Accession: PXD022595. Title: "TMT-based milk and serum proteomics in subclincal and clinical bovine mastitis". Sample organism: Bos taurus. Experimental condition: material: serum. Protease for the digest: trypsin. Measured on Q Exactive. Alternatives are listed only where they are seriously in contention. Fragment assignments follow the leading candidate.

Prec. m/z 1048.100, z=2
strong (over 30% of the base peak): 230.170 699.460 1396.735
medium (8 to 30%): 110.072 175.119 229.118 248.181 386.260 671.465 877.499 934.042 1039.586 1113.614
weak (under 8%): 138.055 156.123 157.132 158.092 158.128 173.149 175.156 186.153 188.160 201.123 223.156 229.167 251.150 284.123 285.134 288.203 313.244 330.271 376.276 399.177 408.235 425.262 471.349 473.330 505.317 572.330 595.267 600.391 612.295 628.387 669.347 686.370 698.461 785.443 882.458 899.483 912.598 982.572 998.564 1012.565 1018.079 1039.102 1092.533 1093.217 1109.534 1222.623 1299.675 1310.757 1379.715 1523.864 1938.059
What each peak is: 175.12 y1 +R; 288.20 y2 +L; 425.26 y3 +H; 572.33 y4 +F; 686.37 y5 +N; 785.44 y6 +V; 899.48 y7 +N; 1012.57 y8 +L; 1113.61 y9 +T; 1299.68 y11 +GE; 1396.74 y12 +P; 877.50 y13^2 +K[TMT6plex]; 934.04 y14^2 +L; 998.56 y15^2 +E; 229.12 b2 +VE; 699.46 b4 +LK[TMT6plex]; 982.57 b7 +PGE; 1310.76 b10 +TLN; 1523.86 b12 +VN; 158.09 y1-NH3; 408.24 y3-NH3; 669.35 y5-NH3; 882.46 y7-NH3; 1379.72 y12-NH3; 201.12 a2; 671.47 a4; 1039.10 precursor-H2O^2; 1039.59 precursor-NH3^2; 223.16 HL-CO internal; 251.15 HL internal; 284.12 PGE internal; 285.13 FH internal; 399.18 NFH internal; 471.35 LK[TMT6plex] internal; 600.39 ELK[TMT6plex] internal; 612.30 PGETLN internal; 110.07 imm. H; 230.17 cleaved tag
Assignment: VELK[TMT6plex]PGETLNVNFHLR
Estimated probability: 0.99
Other candidates: none
Modifications: a TMT 6/10/11-plex tag on K4 | Elemental formula: C92[13C]4H156N25[15N]O26 | Calculated monoisotopic mass: 2094.1789 Da | Bonds covered: 14 of 15 | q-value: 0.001 | From protein: Complement C3 (C3, Q2UVX4) | Residues: 461-476 | Measured neutral mass: 2094.185 Da | Order not fixed by the main ion series: G6-E7